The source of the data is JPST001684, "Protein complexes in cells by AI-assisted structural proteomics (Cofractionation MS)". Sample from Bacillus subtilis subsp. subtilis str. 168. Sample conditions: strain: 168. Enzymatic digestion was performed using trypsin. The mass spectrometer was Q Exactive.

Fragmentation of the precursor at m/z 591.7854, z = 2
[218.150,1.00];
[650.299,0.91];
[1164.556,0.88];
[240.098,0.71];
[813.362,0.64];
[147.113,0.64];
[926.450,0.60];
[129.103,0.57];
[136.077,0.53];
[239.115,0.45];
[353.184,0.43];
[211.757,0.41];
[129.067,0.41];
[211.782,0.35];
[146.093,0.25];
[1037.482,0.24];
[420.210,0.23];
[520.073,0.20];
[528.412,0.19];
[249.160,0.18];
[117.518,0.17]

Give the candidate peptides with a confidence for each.
1. QQLYTESDAK [0.99]

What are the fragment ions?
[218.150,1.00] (y2+);
[650.299,0.91] (y6+);
[1164.556,0.88] (unknown);
[240.098,0.71] (b2-NH3+);
[813.362,0.64] (y7+);
[147.113,0.64] (y1+);
[926.450,0.60] (y8+);
[129.103,0.57] (y1-H2O+);
[136.077,0.53] (imm. Y);
[239.115,0.45] (b2-H2O+);
[353.184,0.43] (b3-NH3+);
[211.757,0.41] (unknown);
[129.067,0.41] (unknown);
[211.782,0.35] (unknown);
[146.093,0.25] (unknown);
[1037.482,0.24] (y9-NH3+);
[420.210,0.23] (y4+);
[520.073,0.20] (unknown);
[528.412,0.19] (unknown);
[249.160,0.18] (unknown);
[117.518,0.17] (unknown)

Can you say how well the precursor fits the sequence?
The error is -0.2 ppm, given a calculated m/z of 591.7855.

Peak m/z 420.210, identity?
Peak m/z 420.210 -> y4+: the last 4 residues (SDAK), charge 1+.

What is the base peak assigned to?
The peak at m/z 218.150 is the ion y2+, which here means the last 2 residues (AK), charge 1+.